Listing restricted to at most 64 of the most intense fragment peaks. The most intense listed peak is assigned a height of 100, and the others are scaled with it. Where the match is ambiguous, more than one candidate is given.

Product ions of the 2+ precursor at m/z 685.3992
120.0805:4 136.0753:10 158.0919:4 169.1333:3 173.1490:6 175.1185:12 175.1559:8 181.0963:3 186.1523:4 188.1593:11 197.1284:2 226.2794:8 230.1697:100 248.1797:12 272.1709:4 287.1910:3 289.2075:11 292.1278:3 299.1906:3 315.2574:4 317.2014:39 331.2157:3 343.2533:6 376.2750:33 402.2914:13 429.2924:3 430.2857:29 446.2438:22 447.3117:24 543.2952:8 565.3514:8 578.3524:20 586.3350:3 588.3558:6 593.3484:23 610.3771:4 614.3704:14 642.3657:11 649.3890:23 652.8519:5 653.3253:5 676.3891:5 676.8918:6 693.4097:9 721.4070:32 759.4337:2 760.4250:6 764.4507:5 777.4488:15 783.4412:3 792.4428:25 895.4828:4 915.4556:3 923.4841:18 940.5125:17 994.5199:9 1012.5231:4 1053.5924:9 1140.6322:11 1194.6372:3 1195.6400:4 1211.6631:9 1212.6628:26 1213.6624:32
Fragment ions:
136.0753	Imm-Y
230.1697	tag ion
289.2075	a1
292.1278	int. YQ
317.2014	b1
376.2750	y1
402.2914	a2
430.2857	b2
447.3117	y2
565.3514	a3
578.3524	y3
593.3484	b3
649.3890	y4
676.3891	precursor-18^2
676.8918	precursor-18^2 iso1
693.4097	a4
721.4070	b4
760.4250	y5-17
764.4507	a5
777.4488	y5
792.4428	b5
895.4828	a6
923.4841	b6
940.5125	y6
994.5199	b7
1053.5924	y7
Proposed sequence: [+229.1629]-SLYQAMAK[+229.1629]
Estimated confidence: near certain
Competing matches: none
PTMs: a TMT 6/10/11-plex tag on the N-terminus and a TMT 6/10/11-plex tag on K8
Precursor mass error: -0.2 ppm
Bond coverage: 7 of 7
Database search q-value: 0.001
From protein: Serpin H1 (SERPINH1, P50454)
Location: 53-60
Species: Homo sapiens
Observed mass: 1368.784 Da
Cleavage: one end was not made by the enzyme

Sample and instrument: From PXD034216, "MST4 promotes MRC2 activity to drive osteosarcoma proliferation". The sample comes from Homo sapiens. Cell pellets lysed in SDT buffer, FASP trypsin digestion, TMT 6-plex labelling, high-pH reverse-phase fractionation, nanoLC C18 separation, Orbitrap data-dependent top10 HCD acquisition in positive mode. Protease used: trypsin. The peptide ions were fragmented by HCD; the mass spectrometer was Orbitrap Fusion.